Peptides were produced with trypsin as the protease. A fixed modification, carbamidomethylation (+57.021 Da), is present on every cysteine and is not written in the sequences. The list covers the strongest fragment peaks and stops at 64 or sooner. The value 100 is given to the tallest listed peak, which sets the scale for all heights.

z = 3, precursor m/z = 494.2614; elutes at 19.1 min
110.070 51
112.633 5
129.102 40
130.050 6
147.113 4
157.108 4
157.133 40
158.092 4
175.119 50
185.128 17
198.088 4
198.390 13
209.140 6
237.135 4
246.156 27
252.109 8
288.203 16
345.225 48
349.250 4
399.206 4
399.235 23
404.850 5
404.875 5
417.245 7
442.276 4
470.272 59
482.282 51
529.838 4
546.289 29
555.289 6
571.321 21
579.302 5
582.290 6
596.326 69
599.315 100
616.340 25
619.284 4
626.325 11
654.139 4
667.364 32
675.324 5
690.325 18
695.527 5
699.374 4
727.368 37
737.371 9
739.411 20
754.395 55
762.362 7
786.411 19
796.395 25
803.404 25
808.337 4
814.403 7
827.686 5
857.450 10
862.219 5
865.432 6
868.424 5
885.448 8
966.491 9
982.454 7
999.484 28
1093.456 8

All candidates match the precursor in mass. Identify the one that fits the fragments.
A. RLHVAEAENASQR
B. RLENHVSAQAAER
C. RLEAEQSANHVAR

C, RLEAEQSANHVAR. Count the b and y ions that match: 2 for A, 2 for B and 14 for C.

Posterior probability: 90%
Peaks accounted for: 175.119 = y1; 246.156 = y2; 345.225 = y3; 482.282 = y4; 596.326 = y5; 667.364 = y6; 754.395 = y7; 399.235 = b3; 470.272 = b4; 599.315 = b5; 727.368 = b6; 814.403 = b7; 885.448 = b8; 999.484 = b9; 157.108 = y1-H2O; 158.092 = y1-NH3; 579.302 = y5-NH3; 737.371 = y7-NH3; 865.432 = y8-NH3; 582.290 = b5-NH3; 796.395 = b7-H2O; 868.424 = b8-NH3; 982.454 = b9-NH3; 442.276 = a4; 571.321 = a5; 699.374 = a6; 786.411 = a7; 857.450 = a8; 209.140 = int. HV-CO; 237.135 = int. HV; 252.109 = int. NH; 110.070 = imm H
Looks chimeric with: KMKDTDSEEEIR, 3+, precursor 494.24. Ions: 288.203 = y2; 417.245 = y3; 546.289 = y4; 762.362 = y6; 1093.456 = y9